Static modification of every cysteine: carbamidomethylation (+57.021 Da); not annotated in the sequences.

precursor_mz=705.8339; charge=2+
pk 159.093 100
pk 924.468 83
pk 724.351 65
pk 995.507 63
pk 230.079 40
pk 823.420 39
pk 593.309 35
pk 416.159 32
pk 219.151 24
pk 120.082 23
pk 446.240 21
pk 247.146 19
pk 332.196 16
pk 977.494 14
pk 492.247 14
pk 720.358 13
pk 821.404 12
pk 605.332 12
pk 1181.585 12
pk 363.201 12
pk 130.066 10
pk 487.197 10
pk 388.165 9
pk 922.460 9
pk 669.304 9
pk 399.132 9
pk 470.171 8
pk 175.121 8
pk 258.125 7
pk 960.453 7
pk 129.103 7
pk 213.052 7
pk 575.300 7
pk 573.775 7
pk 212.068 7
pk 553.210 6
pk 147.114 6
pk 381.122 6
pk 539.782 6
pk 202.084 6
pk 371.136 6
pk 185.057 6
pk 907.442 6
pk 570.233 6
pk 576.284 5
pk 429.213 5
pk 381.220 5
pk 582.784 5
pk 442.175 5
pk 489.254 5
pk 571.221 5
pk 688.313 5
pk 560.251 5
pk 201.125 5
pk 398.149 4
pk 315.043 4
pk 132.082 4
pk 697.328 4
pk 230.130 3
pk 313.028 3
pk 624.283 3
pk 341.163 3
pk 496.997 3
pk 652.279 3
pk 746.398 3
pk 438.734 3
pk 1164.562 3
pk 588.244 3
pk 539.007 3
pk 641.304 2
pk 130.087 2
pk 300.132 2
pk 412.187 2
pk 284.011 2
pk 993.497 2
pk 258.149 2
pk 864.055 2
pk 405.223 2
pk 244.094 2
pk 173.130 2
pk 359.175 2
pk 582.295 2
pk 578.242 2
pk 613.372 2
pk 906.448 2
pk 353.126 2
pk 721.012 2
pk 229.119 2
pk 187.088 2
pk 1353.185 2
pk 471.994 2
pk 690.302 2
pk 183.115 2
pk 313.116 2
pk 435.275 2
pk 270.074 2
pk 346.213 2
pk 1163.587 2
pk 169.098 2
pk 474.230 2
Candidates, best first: {"DNWATVMFNGQK": "99%"}
PTMs: none
Formula: C62H91N17O19S
Explained intensity: 72%
Bonds covered: 9 of 11
From protein: Neutrophil cytosol factor 2 (NCF2, P19878)
Residues: 275-286
Protein's organism: Homo sapiens
Residues the ladder does not order: D1-N2, G10-Q11
Assignments: 120.08 [imm(F)]; 129.10 [y1-H2O]; 130.09 [y1-NH3]; 147.11 [y1]; 159.09 [imm(W)]; 173.13 [int. TV-CO]; 183.12 [int. TV-H2O]; 201.13 [int. TV]; 202.08 [a2]; 212.07 [b2-H2O]; 213.05 [b2-NH3]; 230.08 [b2]; 230.13 [int. WA-CO]; 258.13 [int. WA]; 258.15 [y2-NH3]; 300.13 [int. NGQ]; 332.20 [y3]; 341.16 [int. WAT-H2O]; 359.18 [int. WAT]; 388.17 [a3]; 398.15 [b3-H2O]; 399.13 [b3-NH3]; 416.16 [b3]; 429.21 [y4-NH3]; 446.24 [y4]; 470.17 [b4-NH3]; 487.20 [b4]; 489.25 [y9-H2O^2+]; 560.25 [a5]; 570.23 [b5-H2O]; 571.22 [b5-NH3]; 576.28 [y5-NH3]; 582.30 [y10-H2O^2+]; 582.78 [y10-NH3^2+]; 588.24 [b5]; 593.31 [y5]; 669.30 [b6-H2O]; 724.35 [y6]; 823.42 [y7]; 907.44 [y8-NH3]; 924.47 [y8]; 977.49 [y9-H2O]; 995.51 [y9]; 1164.56 [y10-NH3]; 1181.59 [y10]

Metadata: This sample is of Homo sapiens origin. Fragmentation method: HCD.